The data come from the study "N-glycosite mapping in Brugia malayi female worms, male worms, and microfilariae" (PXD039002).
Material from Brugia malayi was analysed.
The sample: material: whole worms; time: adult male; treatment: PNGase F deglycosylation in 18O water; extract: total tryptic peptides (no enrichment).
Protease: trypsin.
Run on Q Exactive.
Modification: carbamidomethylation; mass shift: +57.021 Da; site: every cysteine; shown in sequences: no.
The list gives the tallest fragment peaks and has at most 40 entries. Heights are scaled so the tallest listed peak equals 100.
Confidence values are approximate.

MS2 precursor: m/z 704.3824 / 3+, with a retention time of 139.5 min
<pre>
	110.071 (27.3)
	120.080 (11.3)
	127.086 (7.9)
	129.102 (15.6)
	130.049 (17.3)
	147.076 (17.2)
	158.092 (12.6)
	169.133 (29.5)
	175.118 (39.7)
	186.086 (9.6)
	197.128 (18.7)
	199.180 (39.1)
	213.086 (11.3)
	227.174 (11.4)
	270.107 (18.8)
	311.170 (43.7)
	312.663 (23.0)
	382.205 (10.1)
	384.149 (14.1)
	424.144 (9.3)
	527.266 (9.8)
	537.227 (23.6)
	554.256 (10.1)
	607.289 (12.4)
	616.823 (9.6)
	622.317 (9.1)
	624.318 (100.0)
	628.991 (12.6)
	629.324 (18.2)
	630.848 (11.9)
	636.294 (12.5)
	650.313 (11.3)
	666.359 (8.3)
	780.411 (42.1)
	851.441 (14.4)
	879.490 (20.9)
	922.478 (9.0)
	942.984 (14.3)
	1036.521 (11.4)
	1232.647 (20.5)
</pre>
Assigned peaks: 110.07 is imm H; 158.09 is y1-NH3; 169.13 is int. VP-CO; 175.12 is y1; 186.09 is int. NA; 197.13 is int. VP; 199.18 is a2; 213.09 is int. PD; 227.17 is b2; 270.11 is int. GPD; 311.17 is int. PVN; 312.66 is y5^2; 382.21 is int. PVNA; 384.15 is int. PDGN; 527.27 is y4; 607.29 is y5-NH3; 616.82 is y12^2; 624.32 is y5; 628.99 is y19^3; 629.32 is y19^3+i; 650.31 is b7-NH3; 666.36 is y13^2; 851.44 is y8; 879.49 is b9; 922.48 is y9; 942.98 is y19^2; 1036.52 is y10; 1232.65 is y12
Ranked matches:
* IIGPDGNIVPVNAAGVPTNHR	very likely, 90%
Elemental formula: C92H151N29O28; Calculated monoisotopic mass: 2110.1283 Da; Explained intensity: 76%; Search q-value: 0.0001; Protein match: Uncharacterized protein (Bma-dig-1, A0A4E9F4E4); Observed mass: 2110.125 Da; Order not shown by the fragments: G3-I8, P10-V11, A14-V16, T18-H20